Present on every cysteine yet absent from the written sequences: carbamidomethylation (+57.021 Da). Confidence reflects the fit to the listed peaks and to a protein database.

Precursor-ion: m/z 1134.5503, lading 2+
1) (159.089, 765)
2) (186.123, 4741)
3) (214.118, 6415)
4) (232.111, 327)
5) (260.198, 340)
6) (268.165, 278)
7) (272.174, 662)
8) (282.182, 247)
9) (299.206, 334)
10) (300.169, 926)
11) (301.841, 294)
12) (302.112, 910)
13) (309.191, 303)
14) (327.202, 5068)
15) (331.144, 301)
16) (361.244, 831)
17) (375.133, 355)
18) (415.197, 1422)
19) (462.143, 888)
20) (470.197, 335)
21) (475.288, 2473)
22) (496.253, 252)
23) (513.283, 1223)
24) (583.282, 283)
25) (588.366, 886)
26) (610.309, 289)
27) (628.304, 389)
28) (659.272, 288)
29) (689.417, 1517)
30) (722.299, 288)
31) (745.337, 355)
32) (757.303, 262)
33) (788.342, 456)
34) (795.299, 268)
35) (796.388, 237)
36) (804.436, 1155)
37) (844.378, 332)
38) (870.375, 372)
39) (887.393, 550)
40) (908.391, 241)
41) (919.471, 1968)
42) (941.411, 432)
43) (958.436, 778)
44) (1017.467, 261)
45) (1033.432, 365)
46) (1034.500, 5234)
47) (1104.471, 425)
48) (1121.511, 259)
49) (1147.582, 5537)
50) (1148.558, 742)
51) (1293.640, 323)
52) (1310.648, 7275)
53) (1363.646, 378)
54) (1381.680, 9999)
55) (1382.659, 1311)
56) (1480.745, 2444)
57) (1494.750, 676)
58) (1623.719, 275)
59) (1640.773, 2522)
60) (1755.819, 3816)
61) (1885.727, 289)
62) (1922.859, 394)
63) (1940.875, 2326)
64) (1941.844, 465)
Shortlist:
* NVLWDCVAYLDDDTINTIK	99%
Chemical formula: C100H154N24O34S | Calculated monoisotopic mass: 2267.0780 Da | Bond coverage: 16 of 18 | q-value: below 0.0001 | Source protein: Metallo-beta-lactamase domain-containing protein (SMACR_05009, A0A8S9A6B3) | Location: 131-149 | Protein's organism: Sordaria macrospora | Observed mass: 2267.086 Da
Annotated peaks: 159.09 is immonium W; 186.12 is a2; 214.12 is b2; 260.20 is y2; 272.17 is LW-28 internal; 299.21 is a3; 300.17 is LW internal; 302.11 is WD internal; 309.19 is b3-18; 327.20 is b3; 331.14 is CVA internal; 361.24 is y3; 375.13 is DCV internal; 415.20 is LWD internal; 462.14 is WDC internal; 475.29 is y4; 496.25 is b4-17; 513.28 is b4; 588.37 is y5; 610.31 is b5-18; 628.30 is b5; 689.42 is y6; 788.34 is b6; 804.44 is y7; 870.38 is b7-17; 887.39 is b7; 919.47 is y8; 941.41 is b8-17; 958.44 is b8; 1017.47 is y9-17; 1034.50 is y9; 1104.47 is b9-17; 1121.51 is b9; 1147.58 is y10; 1293.64 is y11-17; 1310.65 is y11; 1381.68 is y12; 1480.75 is y13; 1640.77 is y14; 1755.82 is y15

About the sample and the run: Origin (species): Sordaria macrospora. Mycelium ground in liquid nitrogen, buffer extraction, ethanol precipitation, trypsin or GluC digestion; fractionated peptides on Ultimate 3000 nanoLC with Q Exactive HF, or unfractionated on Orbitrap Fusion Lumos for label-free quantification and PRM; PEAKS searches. Recorded for this sample: strain: R19027 (wild type); genotype: wild type; genome: PRJNA391581; material: mycelium; time: 7 days; medium: BMM liquid medium; method: trypsin digestion, pH 8. Digestion protease: trypsin.